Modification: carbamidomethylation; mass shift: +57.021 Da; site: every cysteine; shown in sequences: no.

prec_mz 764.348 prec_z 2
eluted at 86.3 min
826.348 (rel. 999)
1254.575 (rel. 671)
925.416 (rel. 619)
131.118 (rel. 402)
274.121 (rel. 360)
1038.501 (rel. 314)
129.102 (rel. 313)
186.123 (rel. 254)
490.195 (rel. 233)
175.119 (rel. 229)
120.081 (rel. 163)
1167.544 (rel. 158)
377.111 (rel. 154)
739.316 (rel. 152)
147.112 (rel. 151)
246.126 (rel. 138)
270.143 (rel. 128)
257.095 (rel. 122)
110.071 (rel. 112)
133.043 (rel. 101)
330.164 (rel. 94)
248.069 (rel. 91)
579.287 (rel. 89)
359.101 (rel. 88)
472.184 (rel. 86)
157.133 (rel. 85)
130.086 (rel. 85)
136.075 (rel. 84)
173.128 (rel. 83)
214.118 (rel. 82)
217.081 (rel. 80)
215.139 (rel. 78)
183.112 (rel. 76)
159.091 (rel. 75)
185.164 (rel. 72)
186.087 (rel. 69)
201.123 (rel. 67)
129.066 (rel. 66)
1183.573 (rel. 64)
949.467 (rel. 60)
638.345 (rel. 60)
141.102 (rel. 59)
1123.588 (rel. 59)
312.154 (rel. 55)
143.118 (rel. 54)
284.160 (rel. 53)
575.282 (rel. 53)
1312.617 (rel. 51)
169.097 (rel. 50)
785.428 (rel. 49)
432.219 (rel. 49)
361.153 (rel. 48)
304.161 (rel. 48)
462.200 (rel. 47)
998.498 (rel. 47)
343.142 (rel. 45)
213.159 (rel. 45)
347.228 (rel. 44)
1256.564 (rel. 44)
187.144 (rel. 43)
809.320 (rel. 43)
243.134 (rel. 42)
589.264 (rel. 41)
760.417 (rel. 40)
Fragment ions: 175.12 [y1 +R], 304.16 [y2 +E], 432.22 [y3 +Q], 579.29 [y4 +F], 739.32 [y5 +C], 826.35 [y6 +S], 925.42 [y7 +V], 1038.50 [y8 +L], 1167.54 [y9 +E], 1254.58 [y10 +S], 274.12 [b2 +LC], 361.15 [b3 +S], 490.20 [b4 +E], 809.32 [y6-NH3], 343.14 [b3-H2O], 472.18 [b4-H2O], 246.13 [a2], 462.20 [a4], 185.16 [int. LV-CO], 213.16 [int. LV], 215.14 [int. EL-CO], 217.08 [int. SE], 243.13 [int. EL], 248.07 [int. CS], 312.15 [int. SEL-H2O], 330.16 [int. SEL], 359.10 [int. CSE-H2O], 377.11 [int. CSE], 120.08 [imm(F)], 133.04 [imm(C(cam))]
Ranking: {"LCSELVSCFQER": 0.99}
Formula: C63H102N18O22S2
Calculated mass: 1526.6857 Da
Share of listed intensity explained: 63%
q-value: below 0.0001
From protein: Protein kinase C and casein kinase substrate in neurons 3 (PACSIN3, A0A671VSE8)
Residues whose order the peaks leave open: L1-C2

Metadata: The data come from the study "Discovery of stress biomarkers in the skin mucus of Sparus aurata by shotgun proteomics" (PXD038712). Origin (species): Sparus aurata. Sample conditions: material: skin mucus; treatment: repeated net-handling. The enzyme used for digestion was trypsin. Note that the instrument was Q Exactive.